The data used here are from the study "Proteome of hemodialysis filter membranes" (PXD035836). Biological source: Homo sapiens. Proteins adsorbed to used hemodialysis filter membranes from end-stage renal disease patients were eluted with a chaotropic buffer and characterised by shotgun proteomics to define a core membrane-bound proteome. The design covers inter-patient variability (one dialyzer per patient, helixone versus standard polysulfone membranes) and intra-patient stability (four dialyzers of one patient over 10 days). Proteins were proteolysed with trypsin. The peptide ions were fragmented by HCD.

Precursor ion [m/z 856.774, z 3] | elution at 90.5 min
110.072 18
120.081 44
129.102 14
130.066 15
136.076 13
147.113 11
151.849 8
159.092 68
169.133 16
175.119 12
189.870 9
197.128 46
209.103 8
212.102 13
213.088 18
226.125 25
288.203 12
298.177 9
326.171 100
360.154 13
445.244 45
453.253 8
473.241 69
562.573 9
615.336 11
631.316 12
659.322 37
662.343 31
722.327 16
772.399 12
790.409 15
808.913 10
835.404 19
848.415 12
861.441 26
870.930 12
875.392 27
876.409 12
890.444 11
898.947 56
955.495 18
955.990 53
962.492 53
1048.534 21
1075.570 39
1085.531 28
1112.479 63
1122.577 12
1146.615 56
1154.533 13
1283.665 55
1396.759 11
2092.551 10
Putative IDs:
  (+26)-LGEFWLGNDNIHALTAQGTSELR, strong
Share of listed intensity explained: 67%
Backbone bonds with an ion: 15 of 22
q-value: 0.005
Source protein: Ficolin-2 (FCN2, Q15485)
Precursor neutral mass: 2567.300 Da
Order not fixed by the main ion series: L1-G2, G7-N10, G18-E21
Annotated peaks: {"y(1)": 175.119, "y(2)": 288.203, "y(6)": 662.343, "y(7)": 790.409, "y(8)": 861.441, "y(9)": 962.492, "y(10)": 1075.570, "y(11)": 1146.615, "y(12)": 1283.665, "y(13)": 1396.759, "y(17)²⁺": 898.947, "y(18)²⁺": 955.495, "y(19)²⁺": 1048.534, "b(2)": 197.128, "b(3)": 326.171, "b(4)": 473.241, "b(5)": 659.322, "b(6)": 772.399, "y(17)-NH3²⁺": 890.444, "b(10)-H2O": 1154.533, "a(2)": 169.133, "a(3)": 298.177, "a(4)": 445.244, "int HA": 209.103, "immonium H": 110.072, "immonium F": 120.081, "immonium W": 159.092}